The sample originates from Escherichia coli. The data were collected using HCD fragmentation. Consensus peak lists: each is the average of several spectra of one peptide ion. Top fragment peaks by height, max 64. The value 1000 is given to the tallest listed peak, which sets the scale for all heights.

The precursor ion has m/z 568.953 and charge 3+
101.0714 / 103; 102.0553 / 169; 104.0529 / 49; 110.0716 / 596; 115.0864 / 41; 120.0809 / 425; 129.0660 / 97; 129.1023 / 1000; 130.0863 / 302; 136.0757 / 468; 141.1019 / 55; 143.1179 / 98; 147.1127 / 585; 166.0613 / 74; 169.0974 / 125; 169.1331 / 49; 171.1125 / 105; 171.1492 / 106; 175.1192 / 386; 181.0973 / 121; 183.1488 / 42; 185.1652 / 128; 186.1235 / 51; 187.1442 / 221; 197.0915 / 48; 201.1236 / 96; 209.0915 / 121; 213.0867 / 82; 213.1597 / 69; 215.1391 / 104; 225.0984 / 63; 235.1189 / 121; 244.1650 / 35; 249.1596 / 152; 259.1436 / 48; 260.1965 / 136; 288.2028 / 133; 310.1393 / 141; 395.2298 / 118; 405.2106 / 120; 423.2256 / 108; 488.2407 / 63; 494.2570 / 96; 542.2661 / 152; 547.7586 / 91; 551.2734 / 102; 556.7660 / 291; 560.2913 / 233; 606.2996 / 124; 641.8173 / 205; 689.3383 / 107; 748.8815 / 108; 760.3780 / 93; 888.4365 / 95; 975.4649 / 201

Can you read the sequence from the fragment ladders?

The precursor ion at m/z 568.953 carries charge 3+, so its neutral mass is 1703.837 Da.

y series, C-terminal end first, starting from the mass of water plus a proton (19.018):
y1 175.1192: +156.1014 = R
y3 405.2106: +230.0914 = a gap that may be E + T, or M + V (this step gives no order)
y4 542.2661: +137.0555 = H
y5 689.3383: +147.0722 = F
y6 760.3780: +71.0397 = A
y7 888.4365: +128.0585 = Q
y8 975.4649: +87.0284 = S
Going from the last y ion to the whole peptide (MH+): 729.38 = a stretch of undetermined residues

The b ladder begins at 1.007 (a proton) and is read from the N-terminus:
b2 209.0915: +208.0842 = a gap that may be A + H (this step gives no order)
b3 310.1393: +101.0478 = T
b4 423.2256: +113.0863 = L/I
b5 494.2570: +71.0314 = A

The complement of y 975.4649 lies 236.13 from b 494.2570: a gap that may be H + V (this step gives no order)

Partial sequence: {208.0842}TLA{236.13}SQAFH{230.0914}R. Mass does not tell L from I, so L stands for either.

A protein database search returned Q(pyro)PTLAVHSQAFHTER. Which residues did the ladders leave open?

Q(pyro)P weighs 208.085, for the gap of 208.0842.
VH weighs 236.127, for the gap of 236.13.
TE weighs 230.090, for the gap of 230.0914.
Whole peptide: calculated 1703.838 Da, measured 1703.837.

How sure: almost certain, 99%
Fragment annotation: 110.0716 is H immonium, 120.0809 is F immonium, 175.1192 is y1, 556.7660 is y9++, 187.1442 is internal-TL-CO, 641.8173 is y11++, 975.4649 is y8, 102.0553 is E immonium, 542.2661 is y4, 310.1393 is b3, 606.2996 is y10++, 209.0915 is b2, 181.0973 is a2, 405.2106 is y3, 395.2298 is a4, 748.8815 is y13++, 423.2256 is b4, 689.3383 is y5, 171.1125 is internal-AV, 215.1391 is internal-TL, 101.0714 is Q immonium, 143.1179 is internal-AV-CO, 494.2570 is b5, 888.4365 is y7, 760.3780 is y6, 547.7586 is y9-H2O++, 225.0984 is internal-HS, 488.2407 is y8++